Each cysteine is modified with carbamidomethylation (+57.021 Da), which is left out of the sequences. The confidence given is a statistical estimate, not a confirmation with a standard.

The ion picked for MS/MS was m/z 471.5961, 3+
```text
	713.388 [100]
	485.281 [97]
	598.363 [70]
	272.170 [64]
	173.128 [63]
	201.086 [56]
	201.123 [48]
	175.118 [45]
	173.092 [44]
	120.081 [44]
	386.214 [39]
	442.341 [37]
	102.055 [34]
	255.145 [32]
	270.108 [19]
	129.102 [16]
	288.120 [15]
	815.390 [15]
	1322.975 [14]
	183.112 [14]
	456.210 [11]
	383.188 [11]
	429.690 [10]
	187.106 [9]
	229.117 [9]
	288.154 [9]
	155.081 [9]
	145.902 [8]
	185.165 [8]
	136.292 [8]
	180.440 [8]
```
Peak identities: 713.39 = y6, 485.28 = y4, 598.36 = y5, 272.17 = y2, 173.13 = internal SL-28, 201.09 = b2, 201.12 = internal SL, 175.12 = y1, 173.09 = a2, 386.21 = y3, 102.06 = Imm-E, 255.15 = y2-17, 270.11 = b3-18, 288.12 = b3, 183.11 = internal SL-18, 383.19 = b4-18, 187.11 = internal SV, 229.12 = internal LD, 288.15 = internal SLS
Top candidate: AESLSVLDIVNPR - 99%
Modifications: none | Formula: C61H105N17O21 | Calculated monoisotopic mass: 1411.7671 Da | Cleavages seen: 8 of 12 | Precursor neutral mass: 1411.766 Da

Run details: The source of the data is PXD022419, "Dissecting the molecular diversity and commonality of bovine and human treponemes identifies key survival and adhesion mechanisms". Sample conditions: material: cell pellet. Protease for the digest: trypsin. The mass spectrometer used for acquisition was Q Exactive.